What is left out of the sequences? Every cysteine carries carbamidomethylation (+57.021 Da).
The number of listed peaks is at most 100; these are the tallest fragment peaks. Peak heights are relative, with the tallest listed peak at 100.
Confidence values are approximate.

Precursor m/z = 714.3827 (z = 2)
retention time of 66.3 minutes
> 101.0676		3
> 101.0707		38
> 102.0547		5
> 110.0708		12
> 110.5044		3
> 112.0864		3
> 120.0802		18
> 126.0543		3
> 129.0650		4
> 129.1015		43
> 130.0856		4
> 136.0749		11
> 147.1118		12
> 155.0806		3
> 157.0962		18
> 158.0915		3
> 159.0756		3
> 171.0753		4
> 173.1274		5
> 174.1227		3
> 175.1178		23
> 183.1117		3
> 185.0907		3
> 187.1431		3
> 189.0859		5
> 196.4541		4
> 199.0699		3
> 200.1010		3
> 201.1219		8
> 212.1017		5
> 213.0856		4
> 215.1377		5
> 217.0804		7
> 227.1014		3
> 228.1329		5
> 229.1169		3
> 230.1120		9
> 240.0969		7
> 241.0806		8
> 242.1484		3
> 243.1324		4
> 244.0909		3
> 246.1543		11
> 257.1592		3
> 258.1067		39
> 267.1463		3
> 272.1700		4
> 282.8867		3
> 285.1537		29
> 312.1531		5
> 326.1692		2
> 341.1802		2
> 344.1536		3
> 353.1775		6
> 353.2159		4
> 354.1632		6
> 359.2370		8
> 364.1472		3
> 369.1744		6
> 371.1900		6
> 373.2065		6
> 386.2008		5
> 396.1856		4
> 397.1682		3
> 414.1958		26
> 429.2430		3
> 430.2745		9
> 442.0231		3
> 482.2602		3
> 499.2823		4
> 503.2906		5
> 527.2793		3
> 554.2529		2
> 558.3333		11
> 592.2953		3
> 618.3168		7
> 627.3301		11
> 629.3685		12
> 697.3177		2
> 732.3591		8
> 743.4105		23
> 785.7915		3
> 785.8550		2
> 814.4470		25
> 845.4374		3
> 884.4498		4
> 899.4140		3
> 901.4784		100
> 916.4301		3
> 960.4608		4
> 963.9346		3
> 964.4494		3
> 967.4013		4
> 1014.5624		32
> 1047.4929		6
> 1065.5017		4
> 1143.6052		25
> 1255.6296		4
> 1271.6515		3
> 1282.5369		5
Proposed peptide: GVQEISANAQALAR
Match probability: 0.99
Not ruled out: nothing close
PTMs: none | Chemical formula: C59H102N20O21 | Explained intensity: 70% | Cleavages seen: 12 of 13 | From protein: Dihydrolipoamide acetyltransferase component of pyruvate dehydrogenase complex (PDHX, A0A671Y4Y8) | Species: Sparus aurata | Residues whose order the peaks leave open: G1-V2
Annotation:
y1	175.1178
y2	246.1543
y3	359.2370
y4	430.2745
y5	558.3333
y6	629.3685
y7	743.4105
y8	814.4470
y9	901.4784
y10	1014.5624
y11	1143.6052
y12	1271.6515
b2	157.0962
b3	285.1537
b4	414.1958
b5	527.2793
y1-NH3	158.0915
y9-NH3	884.4498
y12-H2O^2+	627.3301
b3-H2O	267.1463
b4-H2O	396.1856
b4-NH3	397.1682
a2	129.1015
a3	257.1592
a4	386.2008
a5	499.2823
int. SA	159.0756
int. IS-CO	173.1274
int. IS-H2O	183.1117
int. AQ	200.1010
int. IS	201.1219
int. EI-CO	215.1377
int. VQ	228.1329
int. QE-CO	230.1120
int. QE-H2O	240.0969
int. EI	243.1324
int. QE	258.1067
int. SANA	344.1536
int. QEI-H2O	353.1775
int. QEI	371.1900
imm. Q	101.0707
imm. E	102.0547
imm. R-NH3	112.0864

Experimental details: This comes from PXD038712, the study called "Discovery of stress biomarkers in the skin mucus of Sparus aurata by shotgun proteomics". The sample under study is from Sparus aurata. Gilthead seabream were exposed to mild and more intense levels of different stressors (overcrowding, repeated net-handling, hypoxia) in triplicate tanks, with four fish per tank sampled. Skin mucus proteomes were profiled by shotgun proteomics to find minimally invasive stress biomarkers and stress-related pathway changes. The digest was prepared with trypsin. Run on Q Exactive.